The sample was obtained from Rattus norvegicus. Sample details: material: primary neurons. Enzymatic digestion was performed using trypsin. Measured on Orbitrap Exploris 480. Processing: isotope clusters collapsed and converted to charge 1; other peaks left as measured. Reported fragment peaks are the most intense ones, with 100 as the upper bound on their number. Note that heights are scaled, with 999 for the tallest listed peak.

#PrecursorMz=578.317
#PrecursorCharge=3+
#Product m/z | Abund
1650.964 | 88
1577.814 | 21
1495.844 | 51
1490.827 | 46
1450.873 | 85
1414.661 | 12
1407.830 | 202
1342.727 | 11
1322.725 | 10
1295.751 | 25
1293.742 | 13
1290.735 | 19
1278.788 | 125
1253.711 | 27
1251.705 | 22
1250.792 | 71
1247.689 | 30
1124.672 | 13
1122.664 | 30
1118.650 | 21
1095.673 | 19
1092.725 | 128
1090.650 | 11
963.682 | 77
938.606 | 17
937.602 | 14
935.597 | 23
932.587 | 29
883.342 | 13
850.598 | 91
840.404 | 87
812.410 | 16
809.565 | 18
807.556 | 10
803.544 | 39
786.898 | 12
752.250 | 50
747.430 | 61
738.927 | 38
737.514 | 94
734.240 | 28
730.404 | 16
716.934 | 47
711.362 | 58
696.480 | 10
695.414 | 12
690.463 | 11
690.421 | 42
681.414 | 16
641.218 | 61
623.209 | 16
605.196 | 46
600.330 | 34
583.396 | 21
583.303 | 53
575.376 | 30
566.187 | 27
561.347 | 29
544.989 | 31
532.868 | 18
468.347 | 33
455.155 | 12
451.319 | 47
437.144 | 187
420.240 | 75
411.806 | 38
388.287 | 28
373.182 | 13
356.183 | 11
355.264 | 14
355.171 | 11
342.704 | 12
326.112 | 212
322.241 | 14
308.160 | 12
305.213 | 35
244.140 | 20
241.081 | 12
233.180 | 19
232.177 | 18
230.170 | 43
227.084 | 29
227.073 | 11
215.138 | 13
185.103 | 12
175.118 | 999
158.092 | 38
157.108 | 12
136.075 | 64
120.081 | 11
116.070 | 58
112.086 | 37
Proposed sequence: (tmtpro)-K(tmtpro)LLEGEEC(triox)R 0.90
Modified residues: a TMTpro tag on the N-terminus, a TMTpro tag on K1 and trioxidation on C8
Assigned peaks: y1 = 175.118, y2 = 326.112, y3 = 455.155, y5 = 641.218, y7 = 883.342, b1 = 737.514, b2 = 850.598, b3 = 963.682, b4 = 1092.725, b5 2+ = 575.376, b6 = 1278.788, b7 = 1407.830, y1-H2O = 157.108, y1-NH3 = 158.092, y3-H2O = 437.144, y4-H2O = 566.187, y5-H2O = 623.209, y6-H2O = 752.250, b7-H2O 2+ = 695.414, a6 = 1250.792, R-NH3 immonium = 112.086, whole tag = 305.213